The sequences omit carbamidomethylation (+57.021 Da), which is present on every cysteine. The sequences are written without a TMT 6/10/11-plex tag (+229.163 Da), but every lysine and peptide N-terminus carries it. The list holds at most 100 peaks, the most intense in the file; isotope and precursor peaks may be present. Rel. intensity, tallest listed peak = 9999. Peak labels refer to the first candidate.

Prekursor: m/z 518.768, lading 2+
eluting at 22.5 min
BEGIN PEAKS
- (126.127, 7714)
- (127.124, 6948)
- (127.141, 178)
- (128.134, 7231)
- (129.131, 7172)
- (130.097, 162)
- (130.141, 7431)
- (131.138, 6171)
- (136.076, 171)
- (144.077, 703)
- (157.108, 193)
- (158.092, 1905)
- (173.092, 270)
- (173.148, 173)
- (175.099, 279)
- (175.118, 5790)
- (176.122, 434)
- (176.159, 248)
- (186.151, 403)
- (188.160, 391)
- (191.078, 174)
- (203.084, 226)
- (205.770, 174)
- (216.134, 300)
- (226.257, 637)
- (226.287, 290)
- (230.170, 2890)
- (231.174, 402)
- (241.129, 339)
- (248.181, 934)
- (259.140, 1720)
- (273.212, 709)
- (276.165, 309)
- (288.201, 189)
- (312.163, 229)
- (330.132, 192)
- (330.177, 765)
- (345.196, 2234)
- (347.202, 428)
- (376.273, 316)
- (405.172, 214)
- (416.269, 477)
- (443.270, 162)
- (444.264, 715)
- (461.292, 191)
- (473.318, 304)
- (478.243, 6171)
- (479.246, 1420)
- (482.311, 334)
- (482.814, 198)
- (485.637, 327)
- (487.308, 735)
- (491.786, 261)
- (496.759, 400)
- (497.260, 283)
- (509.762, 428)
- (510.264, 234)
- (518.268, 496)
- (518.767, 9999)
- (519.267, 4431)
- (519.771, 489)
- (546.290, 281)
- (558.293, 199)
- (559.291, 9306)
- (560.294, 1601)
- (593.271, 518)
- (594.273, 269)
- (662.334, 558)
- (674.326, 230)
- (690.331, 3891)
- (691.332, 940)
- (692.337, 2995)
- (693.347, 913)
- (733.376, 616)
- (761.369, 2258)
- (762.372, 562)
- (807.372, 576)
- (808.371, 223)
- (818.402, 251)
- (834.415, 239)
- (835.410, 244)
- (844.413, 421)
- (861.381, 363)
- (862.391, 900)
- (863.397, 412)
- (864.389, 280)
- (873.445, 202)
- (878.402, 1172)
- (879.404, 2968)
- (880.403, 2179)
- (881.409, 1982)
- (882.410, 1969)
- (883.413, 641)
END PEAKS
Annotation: reporter ion = 126.127; reporter ion = 127.124; reporter ion = 128.134; reporter ion = 129.131; reporter ion = 130.141; reporter ion = 131.138; y1-H2O = 157.108; y1-NH3 = 158.092; internal AT = 173.092; y1 = 175.118; y1 isotope = 176.122; internal MA = 203.084; cleaved tag = 230.170; cleaved tag isotope = 231.174; y2-NH3 = 259.140; y2 = 276.165; y3-NH3 = 330.177; b1 = 345.196; y3 = 347.202; a2 = 416.269; b2 = 444.264; y4 = 478.243; y4 isotope = 479.246; precursor-H2O++ = 509.762; precursor-H2O++ isotope = 510.264; precursor++ = 518.767; precursor++ isotope = 519.267; precursor++ 2nd isotope = 519.771; b3 = 559.291; b3 isotope = 560.294; y5 = 593.271; y5 isotope = 594.273; a4 = 662.334; y6-H2O = 674.326; b4 = 690.331; b4 isotope = 691.332; y6 = 692.337; a5 = 733.376; b5 = 761.369; b5 isotope = 762.372; b6-H2O = 844.413
Candidates, best first:
1. DVDMATR	0.99
Monoisotopic mass: 1035.5222 Da | Matched intensity: 80%

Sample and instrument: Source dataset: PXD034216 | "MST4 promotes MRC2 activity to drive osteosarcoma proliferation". The sample was obtained from Homo sapiens. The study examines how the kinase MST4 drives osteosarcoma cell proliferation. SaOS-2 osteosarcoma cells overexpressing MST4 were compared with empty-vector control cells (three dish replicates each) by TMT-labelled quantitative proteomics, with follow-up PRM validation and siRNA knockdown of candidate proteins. Conditions of this sample: strain: SaOS-2; material: osteosarcoma cells; tmt mix: MST4 overexpression and empty vector control, three replicates each. The protein sample was treated with trypsin for digestion. Spectra were recorded on Orbitrap Fusion using HCD fragmentation.